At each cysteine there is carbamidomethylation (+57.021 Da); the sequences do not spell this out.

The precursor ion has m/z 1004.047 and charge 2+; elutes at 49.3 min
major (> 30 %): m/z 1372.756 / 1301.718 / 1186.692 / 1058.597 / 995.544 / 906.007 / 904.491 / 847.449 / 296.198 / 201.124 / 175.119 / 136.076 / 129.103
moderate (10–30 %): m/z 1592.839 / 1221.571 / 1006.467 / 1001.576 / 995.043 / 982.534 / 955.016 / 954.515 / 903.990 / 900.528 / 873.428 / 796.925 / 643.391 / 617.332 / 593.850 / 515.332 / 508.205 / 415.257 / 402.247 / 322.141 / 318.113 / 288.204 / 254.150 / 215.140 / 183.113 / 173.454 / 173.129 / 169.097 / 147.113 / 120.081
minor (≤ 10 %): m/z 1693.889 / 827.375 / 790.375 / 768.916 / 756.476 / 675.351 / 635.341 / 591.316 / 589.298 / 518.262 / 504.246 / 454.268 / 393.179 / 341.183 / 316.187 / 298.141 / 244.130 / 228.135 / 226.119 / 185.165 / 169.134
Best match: VTITGYADKGTGSLQLNLR
ID confidence: 99%
Elemental formula: C87H147N25O29; Monoisotopic mass: 2006.0797 Da; Backbone bonds with an ion: 16 of 18; Order taken from the database: G5-Y6, G12-S13
Fragment matches: 136.076 = Y immonium, 173.129 = a2, 175.119 = y1, 183.113 = b2-H2O, 201.124 = b2, 215.140 = TI internal, 228.135 = LN internal, 244.130 = DK internal, 288.204 = y2, 296.198 = b3-H2O, 316.187 = TIT internal, 322.141 = TGY internal, 393.179 = TGYA internal, 402.247 = y3, 415.257 = b4, 454.268 = b5-H2O, 515.332 = y4, 593.850 = y11++, 617.332 = b6-H2O, 635.341 = b6, 643.391 = y5, 756.476 = y6, 796.925 = y15++, 847.449 = y16++, 900.528 = y8, 903.990 = y17++, 904.491 = y17++ 13C, 954.515 = y18++, 955.016 = y18++ 13C, 995.043 = precursor-H2O++, 995.544 = precursor-NH3++, 1001.576 = y9, 1058.597 = y10, 1186.692 = y11, 1301.718 = y12, 1372.756 = y13, 1592.839 = y15, 1693.889 = y16

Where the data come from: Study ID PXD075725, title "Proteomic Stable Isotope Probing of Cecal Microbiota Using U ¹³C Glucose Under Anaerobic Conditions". The sample: organism: mouse cecal microbiota; treatment: 100% U-13C glucose labelling; medium: deoxygenated M9 medium with 0.3 g/L sodium thioglycolate; setting: anaerobic incubation. Peptides were produced with trypsin as the protease. How were the spectra acquired? On Orbitrap Fusion Lumos, using HCD.